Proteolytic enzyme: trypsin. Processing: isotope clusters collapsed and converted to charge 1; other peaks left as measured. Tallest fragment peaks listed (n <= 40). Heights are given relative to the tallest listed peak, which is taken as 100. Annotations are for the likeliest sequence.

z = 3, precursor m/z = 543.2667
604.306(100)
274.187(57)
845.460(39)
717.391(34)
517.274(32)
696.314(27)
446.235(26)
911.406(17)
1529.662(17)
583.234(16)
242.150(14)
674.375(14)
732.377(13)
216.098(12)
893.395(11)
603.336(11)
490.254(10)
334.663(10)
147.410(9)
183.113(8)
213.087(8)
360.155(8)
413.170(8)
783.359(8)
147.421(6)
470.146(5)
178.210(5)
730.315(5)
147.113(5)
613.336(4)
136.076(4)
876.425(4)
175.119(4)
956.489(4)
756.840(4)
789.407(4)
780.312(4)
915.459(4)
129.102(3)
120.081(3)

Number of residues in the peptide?
Length: 15 residues.

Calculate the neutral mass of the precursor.
Computed: 1626.778 Da. Method: (m/z − 1.00728) × 3.

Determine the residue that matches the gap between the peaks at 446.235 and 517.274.
They sit 71.039 apart, and that matches alanine (A) (residue mass 71.037).

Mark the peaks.
y1 +R 175.119 | y2 +V 274.187 | y4 +GD 446.235 | y5 +A 517.274 | y6 +S 604.306 | y7 +L 717.391 | b4 470.146 | b5 +L 583.234 | b6 +L 696.314 | b8 +SQ 911.406 | y9-NH3 915.459 | b8-H2O 893.395 | internal SQ 216.098 | internal QL 242.150

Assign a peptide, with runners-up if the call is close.
GC[+57.0215]HDLLSQLSAGDVR, near certain

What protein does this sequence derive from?
EIF-2-alpha kinase activator GCN1 (LOC113504678, A0A7E5WRW0, Trichoplusia ni), residues 246 to 260.

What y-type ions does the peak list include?
y1, y2, y4, y5, y6 and y7.

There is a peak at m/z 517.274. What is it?
m/z 517.274 is y5: the last 5 residues (AGDVR), charge 1+.